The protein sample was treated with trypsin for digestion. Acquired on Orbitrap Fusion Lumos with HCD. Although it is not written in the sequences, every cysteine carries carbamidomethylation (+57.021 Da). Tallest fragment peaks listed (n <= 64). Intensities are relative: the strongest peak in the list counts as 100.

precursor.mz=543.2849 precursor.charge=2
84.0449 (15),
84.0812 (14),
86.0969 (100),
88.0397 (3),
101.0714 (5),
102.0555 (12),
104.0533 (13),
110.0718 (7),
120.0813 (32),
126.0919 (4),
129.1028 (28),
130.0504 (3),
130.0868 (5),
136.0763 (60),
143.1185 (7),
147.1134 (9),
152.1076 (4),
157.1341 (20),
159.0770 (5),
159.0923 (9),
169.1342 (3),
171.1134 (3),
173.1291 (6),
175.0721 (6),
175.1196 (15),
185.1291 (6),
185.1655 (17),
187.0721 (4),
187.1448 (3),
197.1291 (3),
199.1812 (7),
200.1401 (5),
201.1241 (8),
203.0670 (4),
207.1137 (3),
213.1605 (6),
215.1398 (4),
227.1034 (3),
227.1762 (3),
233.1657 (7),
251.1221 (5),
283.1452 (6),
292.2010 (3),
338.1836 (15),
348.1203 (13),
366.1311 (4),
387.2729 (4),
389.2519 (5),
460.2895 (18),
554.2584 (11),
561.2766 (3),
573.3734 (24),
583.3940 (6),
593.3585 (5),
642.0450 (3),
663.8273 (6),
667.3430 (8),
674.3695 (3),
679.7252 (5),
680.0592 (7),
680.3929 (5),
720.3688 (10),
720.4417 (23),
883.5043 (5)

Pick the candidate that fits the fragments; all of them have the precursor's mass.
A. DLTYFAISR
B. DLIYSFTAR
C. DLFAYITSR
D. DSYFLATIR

Option D, DSYFLATIR. Matched ions (b and y): 1 for A, 1 for B, 1 for C and 8 for D.

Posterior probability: 99%
Ion assignments:
175.1196: y1+
389.2519: y3+
460.2895: y4+
573.3734: y5+
720.4417: y6+
883.5043: y7+
203.0670: b2+
366.1311: b3+
348.1203: b3-H2O+
88.0397: a1+
175.0721: a2+
157.1341: internal LA-CO
185.1291: internal LA
187.1448: internal TI-CO
197.1291: internal TI-H2O
215.1398: internal TI
86.0969: imm(L/I)
120.0813: imm(F)
136.0763: imm(Y)